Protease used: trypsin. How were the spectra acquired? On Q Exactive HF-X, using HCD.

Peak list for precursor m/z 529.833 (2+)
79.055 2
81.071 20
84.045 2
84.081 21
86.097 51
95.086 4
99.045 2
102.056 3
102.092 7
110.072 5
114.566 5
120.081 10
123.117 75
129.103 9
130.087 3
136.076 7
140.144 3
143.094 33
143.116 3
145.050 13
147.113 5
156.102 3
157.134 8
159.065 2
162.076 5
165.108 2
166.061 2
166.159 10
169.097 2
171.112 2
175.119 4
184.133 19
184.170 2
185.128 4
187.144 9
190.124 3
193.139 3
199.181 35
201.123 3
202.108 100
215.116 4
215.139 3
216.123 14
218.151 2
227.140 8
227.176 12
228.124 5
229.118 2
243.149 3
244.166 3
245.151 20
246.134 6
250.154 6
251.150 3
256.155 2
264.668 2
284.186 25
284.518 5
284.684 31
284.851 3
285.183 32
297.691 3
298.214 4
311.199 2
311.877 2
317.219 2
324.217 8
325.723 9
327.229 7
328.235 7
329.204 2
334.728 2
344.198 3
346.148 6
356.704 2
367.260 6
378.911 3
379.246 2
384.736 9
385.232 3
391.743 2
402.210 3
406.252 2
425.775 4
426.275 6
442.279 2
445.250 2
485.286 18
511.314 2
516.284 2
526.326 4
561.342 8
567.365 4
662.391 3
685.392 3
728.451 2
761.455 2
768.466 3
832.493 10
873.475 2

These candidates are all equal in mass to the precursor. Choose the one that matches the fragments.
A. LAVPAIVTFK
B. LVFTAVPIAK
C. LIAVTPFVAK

LIAVTPFVAK, labeled C.

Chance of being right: 0.99
Fragment assignments: imm. K-NH3 at 84.08, imm. L/I at 86.10, imm. F at 120.08, y(1)-H2O at 129.10, y(1)-NH3 at 130.09, y(1) at 147.11, a(2) at 199.18, y(2)-NH3 at 201.12, y(2) at 218.15, b(2) at 227.18, b(3) at 298.21, y(3) at 317.22, y(5) at 561.34, y(6) at 662.39, y(7) at 761.46, y(8) at 832.49